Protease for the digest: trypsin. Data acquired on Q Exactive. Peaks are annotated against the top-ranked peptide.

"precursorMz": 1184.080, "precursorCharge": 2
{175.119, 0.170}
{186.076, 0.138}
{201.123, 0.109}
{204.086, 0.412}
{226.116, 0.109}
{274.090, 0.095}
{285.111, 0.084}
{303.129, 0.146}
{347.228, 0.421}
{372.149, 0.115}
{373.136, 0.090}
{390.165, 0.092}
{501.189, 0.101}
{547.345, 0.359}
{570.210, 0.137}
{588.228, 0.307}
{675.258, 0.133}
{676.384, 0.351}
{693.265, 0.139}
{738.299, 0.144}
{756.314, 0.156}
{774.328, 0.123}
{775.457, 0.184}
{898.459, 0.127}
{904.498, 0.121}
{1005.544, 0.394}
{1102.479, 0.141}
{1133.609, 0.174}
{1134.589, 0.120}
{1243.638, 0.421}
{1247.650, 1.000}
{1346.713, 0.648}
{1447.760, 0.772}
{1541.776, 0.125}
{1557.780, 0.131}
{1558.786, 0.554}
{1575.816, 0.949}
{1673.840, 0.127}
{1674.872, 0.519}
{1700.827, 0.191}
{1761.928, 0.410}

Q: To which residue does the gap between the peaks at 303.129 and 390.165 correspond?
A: Taking the difference yields 87.036, in agreement with serine (S), residue mass 87.032.

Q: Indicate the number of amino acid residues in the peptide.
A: The peptide is 23 residues long.

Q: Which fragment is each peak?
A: 347.228: y3; 547.345: y5; 676.384: y6; 775.457: y7; 904.498: y8; 1005.544: y9; 1133.609: y10; 1247.650: y11; 1346.713: y12; 1447.760: y13; 1575.816: y14; 1674.872: y15; 1761.928: y16; 303.129: b4; 390.165: b5; 693.265: b8; 1558.786: y14-NH3; 372.149: b5-H2O; 588.228: b7-H2O; 675.258: b8-H2O; 774.328: b9-H2O; 201.123: internal-TV

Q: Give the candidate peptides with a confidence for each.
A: SSGASSESVQTVNQTEVESLTVK (firm)

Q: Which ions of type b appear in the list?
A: b4, b5 and b8.